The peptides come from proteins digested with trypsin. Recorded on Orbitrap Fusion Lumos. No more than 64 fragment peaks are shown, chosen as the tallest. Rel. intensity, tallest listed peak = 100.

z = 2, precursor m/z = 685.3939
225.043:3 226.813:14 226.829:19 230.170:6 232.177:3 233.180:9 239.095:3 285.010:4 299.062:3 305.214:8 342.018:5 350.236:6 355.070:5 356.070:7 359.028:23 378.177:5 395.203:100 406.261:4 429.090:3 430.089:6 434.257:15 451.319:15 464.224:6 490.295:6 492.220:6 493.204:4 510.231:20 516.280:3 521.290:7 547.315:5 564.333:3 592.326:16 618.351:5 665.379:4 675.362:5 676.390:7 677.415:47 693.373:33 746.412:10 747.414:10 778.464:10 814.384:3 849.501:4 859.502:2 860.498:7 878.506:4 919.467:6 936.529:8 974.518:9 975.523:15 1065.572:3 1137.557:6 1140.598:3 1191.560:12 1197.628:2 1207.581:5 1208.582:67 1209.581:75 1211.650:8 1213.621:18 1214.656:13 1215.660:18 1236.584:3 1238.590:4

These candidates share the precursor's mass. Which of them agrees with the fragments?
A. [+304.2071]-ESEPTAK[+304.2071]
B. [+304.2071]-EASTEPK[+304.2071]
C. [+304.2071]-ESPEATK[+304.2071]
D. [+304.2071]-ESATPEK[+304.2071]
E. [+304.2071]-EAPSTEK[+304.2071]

Answer D: [+304.2071]-ESATPEK[+304.2071].

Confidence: 99%
Fragment annotation: y3 = 677.415, b4 = 693.373, b3 = 592.326, y1 = 451.319, b1 = 434.257, y4 = 778.464, whole tag = 305.214, y6 = 936.529, b2 = 521.290, parent-H2O²⁺ = 676.390, b6 = 919.467, b4-H2O = 675.362, a4 = 665.379, a1 = 406.261, y5 = 849.501, a3 = 564.333